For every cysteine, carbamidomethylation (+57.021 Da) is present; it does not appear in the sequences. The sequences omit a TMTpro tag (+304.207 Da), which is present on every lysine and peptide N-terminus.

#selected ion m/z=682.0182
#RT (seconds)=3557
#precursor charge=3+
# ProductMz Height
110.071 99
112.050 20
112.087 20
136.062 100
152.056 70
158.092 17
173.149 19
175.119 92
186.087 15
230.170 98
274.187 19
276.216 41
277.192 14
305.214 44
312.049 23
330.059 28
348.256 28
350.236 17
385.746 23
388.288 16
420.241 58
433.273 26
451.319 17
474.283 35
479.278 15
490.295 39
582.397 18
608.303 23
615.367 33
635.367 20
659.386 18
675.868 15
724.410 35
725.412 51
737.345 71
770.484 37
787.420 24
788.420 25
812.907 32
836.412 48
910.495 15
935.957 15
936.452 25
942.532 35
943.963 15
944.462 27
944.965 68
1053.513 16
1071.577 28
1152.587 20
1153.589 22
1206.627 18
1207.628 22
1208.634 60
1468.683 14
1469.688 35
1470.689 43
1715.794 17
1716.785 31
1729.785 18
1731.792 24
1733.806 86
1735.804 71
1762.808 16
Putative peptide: DGMEVHEGDKYR
Match confidence: almost certain
Other contenders: none close
PTMs: only the fixed ones
Elemental formula: C75[13C]14H140N20[15N]4O28S
Error: -0.6 ppm
Explained intensity: 31%
Cleavages seen: 8 of 11
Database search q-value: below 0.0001
Source protein: Titin (TTN, Q8WZ42)
Location: 2210-2221
Protein's organism: Homo sapiens
Measured neutral mass: 2043.033 Da
Fragment assignments: {"y_1 +R": 175.119, "y_3 +KY": 770.484, "y_3^2+": 385.746, "y_5 +GD": 942.532, "y_6 +E": 1071.577, "y_7 +H": 1208.634, "y_11^2+": 812.907, "b_1 +D": 420.241, "b_3 +GM": 608.303, "b_4 +E": 737.345, "b_5 +V": 836.412, "y_1-17": 158.092, "H immonium": 110.071, "R-17 immonium": 112.087, "whole tag": 305.214}

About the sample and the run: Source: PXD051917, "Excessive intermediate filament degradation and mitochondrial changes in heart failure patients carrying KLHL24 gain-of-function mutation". In terms of species, the sample is from Homo sapiens. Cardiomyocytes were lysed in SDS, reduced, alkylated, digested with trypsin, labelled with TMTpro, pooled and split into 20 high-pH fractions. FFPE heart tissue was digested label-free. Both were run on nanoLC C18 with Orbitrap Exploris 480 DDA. Enzyme used for proteolysis: trypsin. These are HCD spectra acquired on Orbitrap Exploris 480.